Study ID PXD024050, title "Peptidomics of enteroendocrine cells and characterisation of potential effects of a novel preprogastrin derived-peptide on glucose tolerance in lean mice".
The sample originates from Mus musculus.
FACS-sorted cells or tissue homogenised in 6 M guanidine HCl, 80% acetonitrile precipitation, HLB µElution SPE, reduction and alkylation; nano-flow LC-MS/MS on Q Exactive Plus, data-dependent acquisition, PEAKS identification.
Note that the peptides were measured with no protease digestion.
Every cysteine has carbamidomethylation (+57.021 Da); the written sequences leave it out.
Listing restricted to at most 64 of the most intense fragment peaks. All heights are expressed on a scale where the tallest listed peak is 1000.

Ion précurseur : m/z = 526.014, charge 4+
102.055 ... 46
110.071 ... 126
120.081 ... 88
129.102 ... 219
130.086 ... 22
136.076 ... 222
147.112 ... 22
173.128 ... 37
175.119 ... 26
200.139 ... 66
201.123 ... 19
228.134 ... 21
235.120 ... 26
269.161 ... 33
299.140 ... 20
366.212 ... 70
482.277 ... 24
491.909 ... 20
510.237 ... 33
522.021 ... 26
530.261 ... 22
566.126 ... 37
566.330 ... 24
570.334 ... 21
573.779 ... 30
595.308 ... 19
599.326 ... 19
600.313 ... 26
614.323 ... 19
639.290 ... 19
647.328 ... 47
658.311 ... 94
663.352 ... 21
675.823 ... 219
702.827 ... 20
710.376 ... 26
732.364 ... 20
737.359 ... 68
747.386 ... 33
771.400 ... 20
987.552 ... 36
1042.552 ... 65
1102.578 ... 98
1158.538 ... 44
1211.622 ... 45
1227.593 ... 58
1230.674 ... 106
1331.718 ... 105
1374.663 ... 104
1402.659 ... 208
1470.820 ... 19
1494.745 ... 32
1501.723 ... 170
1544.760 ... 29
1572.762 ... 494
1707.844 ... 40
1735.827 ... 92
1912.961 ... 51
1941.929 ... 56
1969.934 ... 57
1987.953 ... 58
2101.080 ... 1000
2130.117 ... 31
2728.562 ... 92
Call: SRHEEHERPPFVAYPHL
Match confidence: 99%
Mods: none; Calculated monoisotopic mass: 2100.0290 Da; Backbone bonds with an ion: 9 of 16; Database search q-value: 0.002; Source protein: Cytochrome c oxidase subunit 6A1, mitochondrial (Cox6a1, P43024); Position in protein: 63-79; Protein's organism: Mus musculus; Observed mass: 2100.027 Da
Annotation: b13 at 1572.762, Imm-Y at 136.076, b11 at 1402.659, b12 at 1501.723, Imm-H at 110.071, a11 at 1374.663, b14 at 1735.827, Imm-F at 120.081, y3 at 366.212, b16 at 1969.934, Imm-E at 102.055, b9 at 1158.538, b4 at 510.237, y2 at 269.161, a13 at 1544.760, y5 at 600.313, y11^2 at 663.352